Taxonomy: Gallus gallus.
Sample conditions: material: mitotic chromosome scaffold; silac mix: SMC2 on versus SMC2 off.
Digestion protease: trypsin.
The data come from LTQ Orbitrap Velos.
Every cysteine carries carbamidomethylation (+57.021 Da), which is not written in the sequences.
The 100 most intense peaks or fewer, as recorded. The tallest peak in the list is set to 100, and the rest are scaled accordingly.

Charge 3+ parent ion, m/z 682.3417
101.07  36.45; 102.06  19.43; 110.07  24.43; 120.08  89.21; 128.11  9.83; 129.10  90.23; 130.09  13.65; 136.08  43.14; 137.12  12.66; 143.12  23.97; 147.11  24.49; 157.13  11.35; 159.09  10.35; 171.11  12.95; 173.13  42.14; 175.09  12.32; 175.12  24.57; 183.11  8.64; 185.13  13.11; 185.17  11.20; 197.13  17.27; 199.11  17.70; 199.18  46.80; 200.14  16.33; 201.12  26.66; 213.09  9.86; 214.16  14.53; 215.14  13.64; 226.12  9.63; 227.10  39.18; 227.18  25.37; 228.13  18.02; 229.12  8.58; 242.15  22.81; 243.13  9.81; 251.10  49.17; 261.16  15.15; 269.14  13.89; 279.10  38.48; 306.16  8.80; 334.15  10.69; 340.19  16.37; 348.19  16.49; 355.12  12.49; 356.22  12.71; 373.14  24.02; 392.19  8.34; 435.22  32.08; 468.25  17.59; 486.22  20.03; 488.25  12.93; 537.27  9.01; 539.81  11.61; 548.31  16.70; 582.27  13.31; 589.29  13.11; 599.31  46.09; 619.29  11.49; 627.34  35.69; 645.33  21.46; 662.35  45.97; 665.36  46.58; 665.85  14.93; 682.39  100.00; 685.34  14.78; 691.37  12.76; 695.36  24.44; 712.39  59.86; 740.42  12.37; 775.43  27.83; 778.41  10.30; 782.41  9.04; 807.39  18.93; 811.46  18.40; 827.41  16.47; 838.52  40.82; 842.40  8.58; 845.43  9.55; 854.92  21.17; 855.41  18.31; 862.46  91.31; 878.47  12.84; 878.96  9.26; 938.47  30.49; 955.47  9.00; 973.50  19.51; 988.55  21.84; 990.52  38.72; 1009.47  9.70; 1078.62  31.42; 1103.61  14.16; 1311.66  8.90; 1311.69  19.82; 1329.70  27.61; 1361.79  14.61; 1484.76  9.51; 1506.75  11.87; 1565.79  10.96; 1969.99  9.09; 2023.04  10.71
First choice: DYLSSASENPGLALPFAHR
Match probability: 90%
Not ruled out: nothing close
Mods: none; Chemical formula: C91H137N25O29; Monoisotopic mass: 2044.0014 Da; Error: +0.9 ppm; Explained intensity: 19%; Bond coverage: 7 of 18; From protein: Unconventional myosin-Ig (MYO1G, Q5ZMC2); Organism: Gallus gallus; Measured neutral mass: 2044.003 Da; Residues whose order the peaks leave open: D1-Y2, S4-N9, P10-L12, P15-H18
Labelled peaks:
* 102.06 = imm(E)
* 110.07 = imm(H)
* 120.08 = imm(F)
* 136.08 = imm(Y)
* 175.12 = y1
* 251.10 = a2
* 279.10 = b2
* 392.19 = b3
* 539.81 = y10++
* 627.34 = y5
* 740.42 = y6
* 811.46 = y7
* 827.41 = y16++
* 1078.62 = y10